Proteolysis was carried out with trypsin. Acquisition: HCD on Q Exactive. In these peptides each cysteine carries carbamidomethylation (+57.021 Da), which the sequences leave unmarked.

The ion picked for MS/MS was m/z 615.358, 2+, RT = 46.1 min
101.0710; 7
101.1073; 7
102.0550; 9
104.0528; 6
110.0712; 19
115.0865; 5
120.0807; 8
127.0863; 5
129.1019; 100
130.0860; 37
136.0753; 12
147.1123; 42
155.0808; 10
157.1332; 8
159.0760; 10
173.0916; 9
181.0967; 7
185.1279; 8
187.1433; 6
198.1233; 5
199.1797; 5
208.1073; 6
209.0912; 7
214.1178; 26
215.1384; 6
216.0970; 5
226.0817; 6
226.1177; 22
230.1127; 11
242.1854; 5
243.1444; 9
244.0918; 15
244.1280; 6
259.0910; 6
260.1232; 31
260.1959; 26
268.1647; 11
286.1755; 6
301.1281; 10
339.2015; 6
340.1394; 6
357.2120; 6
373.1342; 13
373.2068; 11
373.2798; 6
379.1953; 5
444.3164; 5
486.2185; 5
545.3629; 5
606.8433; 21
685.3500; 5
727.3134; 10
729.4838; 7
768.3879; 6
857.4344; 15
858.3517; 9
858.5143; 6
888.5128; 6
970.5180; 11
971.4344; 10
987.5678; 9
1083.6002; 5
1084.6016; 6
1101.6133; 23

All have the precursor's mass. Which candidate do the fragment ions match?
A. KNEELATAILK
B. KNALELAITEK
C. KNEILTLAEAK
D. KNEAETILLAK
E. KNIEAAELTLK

A fits best. b and y ion matches: 13 for A, 5 for B, 6 for C, 7 for D and 7 for E.

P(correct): 99%
Peak identities: 147.1123: y1, 260.1959: y2, 373.2798: y3, 444.3164: y4, 545.3629: y5, 729.4838: y7, 987.5678: y9, 1101.6133: y10, 243.1444: b2, 685.3500: b6, 857.4344: b8, 970.5180: b9, 1083.6002: b10, 129.1019: y1-H2O, 130.0860: y1-NH3, 242.1854: y2-H2O, 226.1177: b2-NH3, 768.3879: b7-H2O, 101.1073: a1, 606.8433: precursor-NH3^2, 244.1280: int. ATA, 268.1647: int. LAT-H2O, 286.1755: int. LAT, 357.2120: int. LATA, 373.1342: int. NEE, 486.2185: int. NEEL, 102.0550: imm. E, 1084.6016: b10 isotope